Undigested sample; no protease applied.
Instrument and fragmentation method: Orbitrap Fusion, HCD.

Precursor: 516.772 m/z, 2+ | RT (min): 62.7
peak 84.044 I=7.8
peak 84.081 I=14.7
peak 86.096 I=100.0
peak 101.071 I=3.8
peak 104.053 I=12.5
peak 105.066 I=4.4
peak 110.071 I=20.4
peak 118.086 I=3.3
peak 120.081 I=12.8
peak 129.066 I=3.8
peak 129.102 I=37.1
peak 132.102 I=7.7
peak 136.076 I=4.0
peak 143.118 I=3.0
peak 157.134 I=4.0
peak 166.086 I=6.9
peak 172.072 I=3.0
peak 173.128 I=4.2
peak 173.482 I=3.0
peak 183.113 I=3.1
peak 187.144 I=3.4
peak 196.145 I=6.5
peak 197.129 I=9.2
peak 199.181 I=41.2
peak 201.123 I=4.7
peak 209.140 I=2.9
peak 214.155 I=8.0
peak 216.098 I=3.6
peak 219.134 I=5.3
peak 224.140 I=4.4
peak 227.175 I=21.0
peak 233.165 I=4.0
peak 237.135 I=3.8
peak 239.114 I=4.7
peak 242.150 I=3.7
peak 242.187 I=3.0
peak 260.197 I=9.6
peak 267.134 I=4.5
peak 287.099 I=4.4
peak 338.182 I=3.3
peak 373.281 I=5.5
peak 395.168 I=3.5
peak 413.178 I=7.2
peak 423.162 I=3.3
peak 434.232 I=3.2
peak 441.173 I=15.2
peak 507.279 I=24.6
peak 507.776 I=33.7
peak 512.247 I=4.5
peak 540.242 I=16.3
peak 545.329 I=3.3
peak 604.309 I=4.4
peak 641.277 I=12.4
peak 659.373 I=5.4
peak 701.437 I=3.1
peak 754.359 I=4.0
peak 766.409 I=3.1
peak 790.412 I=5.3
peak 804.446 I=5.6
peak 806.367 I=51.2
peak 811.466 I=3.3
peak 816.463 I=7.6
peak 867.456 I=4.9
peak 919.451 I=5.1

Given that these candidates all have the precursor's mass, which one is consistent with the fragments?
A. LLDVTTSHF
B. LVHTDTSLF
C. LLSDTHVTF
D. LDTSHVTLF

Which one? C, LLSDTHVTF.

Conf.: confident
Peaks accounted for:
| m/z | ion |
|---|---|
| 86.096 | imm. L/I |
| 110.071 | imm. H |
| 120.081 | imm. F |
| 166.086 | y(1) |
| 173.128 | int(LS-CO) |
| 183.113 | int(LS-H2O) |
| 199.181 | a(2) |
| 201.123 | int(LS) |
| 209.140 | int(HV-CO) |
| 227.175 | b(2) |
| 237.135 | int(HV) |
| 239.114 | int(TH) |
| 267.134 | y(2) |
| 338.182 | int(THV) |
| 434.232 | b(8)++ |
| 441.173 | int(SDTH) |
| 604.309 | y(5) |
| 766.409 | b(7) |
| 806.367 | y(7) |
| 867.456 | b(8) |
| 919.451 | y(8) |